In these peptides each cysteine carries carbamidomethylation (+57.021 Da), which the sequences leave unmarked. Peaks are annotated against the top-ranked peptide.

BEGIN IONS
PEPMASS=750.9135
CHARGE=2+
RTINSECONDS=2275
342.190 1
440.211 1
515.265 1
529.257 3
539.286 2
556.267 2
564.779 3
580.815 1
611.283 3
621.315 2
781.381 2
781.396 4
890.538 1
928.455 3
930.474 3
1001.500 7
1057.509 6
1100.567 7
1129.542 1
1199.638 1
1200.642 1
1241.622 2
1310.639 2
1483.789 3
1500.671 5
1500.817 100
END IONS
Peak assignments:
y8 890.54
b3 +NAR 342.19
b6 +PGD 611.28
b8 +VA 781.40
b9 +F 928.46
b10 +E 1057.51
b10^2 529.26
b11^2 +A 564.78
b12 +L 1241.62
b12^2 621.32
b11-NH3^2 556.27
precursor 1500.82
Rank 1: NARPGDVAFEALLK
Confidence: 0.99
PTMs: none | Elemental formula: C67H109N19O20 | Monoisotopic mass: 1499.8096 Da | Precursor error: +1.9 ppm | Explained intensity: 78% | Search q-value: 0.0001 | From protein: Feruloyl-CoA synthetase (CCNA_00395, A0A0H3C4G9) | Protein positions: 180-193 | Taxon: Caulobacter vibrioides | Neutral mass: 1499.812 Da | Order not shown by the fragments: N1-R3, P4-D6, V7-A8, L13-K14

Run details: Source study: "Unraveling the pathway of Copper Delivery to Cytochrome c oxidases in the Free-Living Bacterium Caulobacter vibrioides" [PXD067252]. The sample originates from Caulobacter vibrioides NA1000. Sample conditions: strain: NA1000; material: whole cells. Digestion protease: trypsin. The instrument was timsTOF Pro.